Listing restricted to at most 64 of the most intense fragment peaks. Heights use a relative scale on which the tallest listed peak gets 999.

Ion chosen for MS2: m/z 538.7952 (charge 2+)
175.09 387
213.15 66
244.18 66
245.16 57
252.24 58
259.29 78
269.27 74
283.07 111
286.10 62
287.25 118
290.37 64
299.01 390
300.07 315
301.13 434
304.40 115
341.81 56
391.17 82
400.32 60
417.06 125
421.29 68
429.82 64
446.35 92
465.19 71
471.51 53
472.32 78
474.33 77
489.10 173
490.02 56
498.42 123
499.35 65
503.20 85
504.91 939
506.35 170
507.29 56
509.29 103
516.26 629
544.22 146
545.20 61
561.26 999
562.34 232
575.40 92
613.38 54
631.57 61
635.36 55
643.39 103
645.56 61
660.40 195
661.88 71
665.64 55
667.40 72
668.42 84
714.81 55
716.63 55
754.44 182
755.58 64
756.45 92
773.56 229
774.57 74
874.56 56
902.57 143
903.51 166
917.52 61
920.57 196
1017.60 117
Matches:
- RFAADVLER | 99%
Chemical formula: C47H77N15O14
Share of listed intensity explained: 45%
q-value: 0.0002
Protein match: Zinc finger C2HC-type containing 1B (ZC2HC1B, A0A8D1DCC3)
Position in protein: 24-32
Taxon: Sus scrofa
Order taken from the database: F2-A4, L7-E8
Fragment ions:
175.09  y1
287.25  b2-NH3 or y2-NH3
304.40  b2 or y2
400.32  y3-NH3
446.35  b4
498.42  y4-H2O
516.26  y4
544.22  b5-NH3
545.20  b5-NH3 isotope
561.26  b5
562.34  b5 isotope
613.38  y5-H2O
631.57  y5
643.39  b6-NH3
660.40  b6
756.45  b7-NH3 or y7-NH3
773.56  y7 or b7
874.56  a8
902.57  b8
903.51  y8-NH3
920.57  y8

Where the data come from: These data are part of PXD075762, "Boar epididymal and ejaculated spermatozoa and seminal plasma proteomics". The sample derives from Sus scrofa domesticus. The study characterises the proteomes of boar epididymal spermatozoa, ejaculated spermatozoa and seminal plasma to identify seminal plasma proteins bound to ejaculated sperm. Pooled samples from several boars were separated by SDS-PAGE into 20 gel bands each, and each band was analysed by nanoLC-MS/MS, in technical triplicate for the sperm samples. The enzyme used for digestion was trypsin. The instrument was LTQ Orbitrap Velos, and the fragmentation method was CID. Fragment m/z values are accurate only to about 0.5.